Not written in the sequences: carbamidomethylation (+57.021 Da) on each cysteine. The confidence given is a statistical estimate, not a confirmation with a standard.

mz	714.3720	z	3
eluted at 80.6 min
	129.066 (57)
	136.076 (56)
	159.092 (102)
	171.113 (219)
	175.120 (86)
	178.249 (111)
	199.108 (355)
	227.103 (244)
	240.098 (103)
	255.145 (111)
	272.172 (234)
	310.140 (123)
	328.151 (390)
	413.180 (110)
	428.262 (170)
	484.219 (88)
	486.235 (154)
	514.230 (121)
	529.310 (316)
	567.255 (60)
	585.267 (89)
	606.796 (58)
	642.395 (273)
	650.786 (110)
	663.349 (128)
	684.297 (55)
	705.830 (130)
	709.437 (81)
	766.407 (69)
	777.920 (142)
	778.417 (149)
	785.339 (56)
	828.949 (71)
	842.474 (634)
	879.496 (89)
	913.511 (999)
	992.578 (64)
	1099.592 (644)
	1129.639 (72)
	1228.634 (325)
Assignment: EQIDTPAQEHLIVELYSR
Match probability: 0.90
Share of listed intensity explained: 11% | Cleavages seen: 6 of 17 | Precursor neutral mass: 2140.094 Da
Assigned peaks: 778.417 y13++ 13C | 777.920 y13++ | 240.098 b2-H2O | 879.496 y7 | 175.120 y1 | 1129.639 y9 | 766.407 y6 | 992.578 y8 | 136.076 Y immonium
Probably co-isolated: TPEWAEAITGVPR/2 at m/z 713.87, with 199.108 b2 | 272.172 y2 | 328.151 b3 | 428.262 y4 | 514.230 b4 | 529.310 y5 | 585.267 b5 | 642.395 y6 | 842.474 y8 | 913.511 y9 | 1099.592 y10 | 1228.634 y11

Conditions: Sample source (organism): Moorella thermoacetica ATCC 39073. Recorded for this sample: strain: ATCC 39073. Proteins were subjected to digestion with trypsin. Tandem mass spectra were obtained on Orbitrap Fusion Lumos by means of HCD fragmentation.